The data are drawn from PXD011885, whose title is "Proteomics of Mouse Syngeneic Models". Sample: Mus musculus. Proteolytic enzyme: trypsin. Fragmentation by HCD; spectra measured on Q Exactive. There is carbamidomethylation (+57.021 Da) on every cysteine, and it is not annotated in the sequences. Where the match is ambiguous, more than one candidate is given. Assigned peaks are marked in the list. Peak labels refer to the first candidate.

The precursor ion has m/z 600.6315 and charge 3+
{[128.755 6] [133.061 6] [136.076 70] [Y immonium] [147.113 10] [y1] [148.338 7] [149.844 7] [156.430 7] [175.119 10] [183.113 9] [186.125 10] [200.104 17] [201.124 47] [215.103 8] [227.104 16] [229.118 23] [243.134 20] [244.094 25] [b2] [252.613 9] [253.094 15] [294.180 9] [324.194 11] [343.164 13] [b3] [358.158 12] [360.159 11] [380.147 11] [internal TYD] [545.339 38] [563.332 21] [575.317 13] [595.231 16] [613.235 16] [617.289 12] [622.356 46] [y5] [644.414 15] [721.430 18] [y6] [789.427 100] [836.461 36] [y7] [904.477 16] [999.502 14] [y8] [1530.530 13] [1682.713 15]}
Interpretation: DQVEEVTYDVAQYIK
Reliability: 99%
Alternative assignments: none found
Modified residues: none
Molecular formula: C80H122N18O29
Precursor error: +5.6 ppm
Explained intensity: 31%
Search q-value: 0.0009
Protein: Ras association domain-containing protein 2 (Rassf2, Q8BMS9)
Residues: 263-277
Observed mass: 1798.873 Da
Residues the ladder does not order: D1-Q2, E4-T7, A11-I14